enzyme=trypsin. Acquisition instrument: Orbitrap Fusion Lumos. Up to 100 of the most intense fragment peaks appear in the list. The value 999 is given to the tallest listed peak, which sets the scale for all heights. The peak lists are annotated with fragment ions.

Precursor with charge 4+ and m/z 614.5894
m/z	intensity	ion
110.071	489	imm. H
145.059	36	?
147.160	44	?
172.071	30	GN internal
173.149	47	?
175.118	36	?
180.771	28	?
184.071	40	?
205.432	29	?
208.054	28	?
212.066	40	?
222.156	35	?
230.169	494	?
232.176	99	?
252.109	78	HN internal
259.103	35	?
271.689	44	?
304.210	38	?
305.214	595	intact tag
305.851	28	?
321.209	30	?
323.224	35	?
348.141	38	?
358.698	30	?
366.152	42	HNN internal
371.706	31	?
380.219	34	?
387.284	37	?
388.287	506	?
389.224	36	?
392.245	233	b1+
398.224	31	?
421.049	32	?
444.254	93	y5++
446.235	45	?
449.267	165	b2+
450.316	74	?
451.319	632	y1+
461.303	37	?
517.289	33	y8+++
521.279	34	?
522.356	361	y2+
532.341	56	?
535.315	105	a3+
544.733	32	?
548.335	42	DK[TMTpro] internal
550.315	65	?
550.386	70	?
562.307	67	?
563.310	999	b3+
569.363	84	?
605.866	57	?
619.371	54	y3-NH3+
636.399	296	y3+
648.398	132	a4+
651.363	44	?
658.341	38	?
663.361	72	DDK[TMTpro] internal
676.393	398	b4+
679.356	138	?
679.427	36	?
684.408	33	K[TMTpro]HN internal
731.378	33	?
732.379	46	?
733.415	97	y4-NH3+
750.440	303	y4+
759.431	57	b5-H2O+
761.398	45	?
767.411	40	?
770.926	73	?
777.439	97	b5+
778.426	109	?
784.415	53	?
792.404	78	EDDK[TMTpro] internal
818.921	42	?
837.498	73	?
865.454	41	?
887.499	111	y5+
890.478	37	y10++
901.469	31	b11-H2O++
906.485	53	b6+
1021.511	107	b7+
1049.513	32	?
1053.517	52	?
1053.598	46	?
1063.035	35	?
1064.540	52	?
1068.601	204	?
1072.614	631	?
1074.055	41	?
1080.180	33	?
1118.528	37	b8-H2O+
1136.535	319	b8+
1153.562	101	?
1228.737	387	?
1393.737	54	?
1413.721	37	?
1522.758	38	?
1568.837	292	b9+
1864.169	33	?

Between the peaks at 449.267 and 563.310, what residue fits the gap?
Observed 114.043, residue mass 114.043, matched to asparagine (N).

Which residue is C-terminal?
Lysine (K).

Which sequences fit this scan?
- [TMTpro]-SGNLTEDDK[TMTpro]HNNAK[TMTpro]	high

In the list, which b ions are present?
b1, b2, b3, b4, b5, b6, b7, b8 and b9.

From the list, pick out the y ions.
y1, y2, y3, y4, y5, y8 and y10.

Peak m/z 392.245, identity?
It is b1+ at m/z 392.245: the first residue (S), charge 1+.